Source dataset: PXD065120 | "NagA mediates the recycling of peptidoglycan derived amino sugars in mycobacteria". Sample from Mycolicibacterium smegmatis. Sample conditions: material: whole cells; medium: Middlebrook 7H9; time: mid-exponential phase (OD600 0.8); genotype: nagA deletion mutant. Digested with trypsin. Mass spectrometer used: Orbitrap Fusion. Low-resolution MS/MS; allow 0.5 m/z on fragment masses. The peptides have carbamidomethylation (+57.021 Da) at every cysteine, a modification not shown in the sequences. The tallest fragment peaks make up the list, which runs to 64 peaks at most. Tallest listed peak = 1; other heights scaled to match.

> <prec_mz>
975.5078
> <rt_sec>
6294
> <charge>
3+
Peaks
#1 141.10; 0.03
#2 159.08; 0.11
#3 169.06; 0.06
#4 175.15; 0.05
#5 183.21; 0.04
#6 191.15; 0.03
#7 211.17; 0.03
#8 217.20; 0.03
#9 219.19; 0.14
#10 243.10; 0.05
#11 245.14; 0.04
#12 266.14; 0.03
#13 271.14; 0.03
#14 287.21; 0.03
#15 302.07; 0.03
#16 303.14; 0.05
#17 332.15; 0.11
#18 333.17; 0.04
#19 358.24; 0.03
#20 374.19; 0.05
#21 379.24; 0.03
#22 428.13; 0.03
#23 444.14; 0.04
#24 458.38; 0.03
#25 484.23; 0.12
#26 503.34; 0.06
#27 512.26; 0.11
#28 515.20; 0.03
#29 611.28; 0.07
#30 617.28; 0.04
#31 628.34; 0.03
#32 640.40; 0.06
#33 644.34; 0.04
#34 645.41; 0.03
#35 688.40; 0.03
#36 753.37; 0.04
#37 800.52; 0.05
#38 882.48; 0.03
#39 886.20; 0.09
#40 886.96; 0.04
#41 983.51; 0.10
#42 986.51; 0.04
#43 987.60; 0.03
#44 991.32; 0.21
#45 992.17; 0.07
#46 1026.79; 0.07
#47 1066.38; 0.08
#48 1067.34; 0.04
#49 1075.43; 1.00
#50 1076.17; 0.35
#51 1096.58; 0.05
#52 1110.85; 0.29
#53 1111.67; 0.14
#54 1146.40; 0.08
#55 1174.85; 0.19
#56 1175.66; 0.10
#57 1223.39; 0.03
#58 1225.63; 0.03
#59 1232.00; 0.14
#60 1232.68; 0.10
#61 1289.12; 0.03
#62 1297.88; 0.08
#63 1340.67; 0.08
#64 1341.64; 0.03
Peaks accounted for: 175.15: y1; 644.34: y5; 800.52: y6; 986.51: y8; 886.20: y16++; 991.32: y18++; 1026.79: y19++; 1075.43: y20++; 1110.85: y21++; 1146.40: y22++; 1174.85: y23++; 1232.00: y24++; 219.19: b2; 332.15: b3; 617.28: b6-NH3; 191.15: a2; 159.08: immonium W; 987.60: y8 iso1
Suggested sequence: FALMNGAAPAPLPAASELTDADRWILGR
Reliability: very strong
PTMs: none; Molecular formula: C131H206N36O38S; Calculated mass: 2923.5014 Da; Precursor error: +0.0 ppm; Bond coverage: 14 of 27; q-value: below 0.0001; From protein: Valine--tRNA ligase (valS, I7G5N8); Residues: 600-627; Taxon: Mycolicibacterium smegmatis; Measured neutral mass: 2923.502 Da; Residues the ladder does not order: F1-A2, P11-L12, P13-D20, A21-D22, W24-G27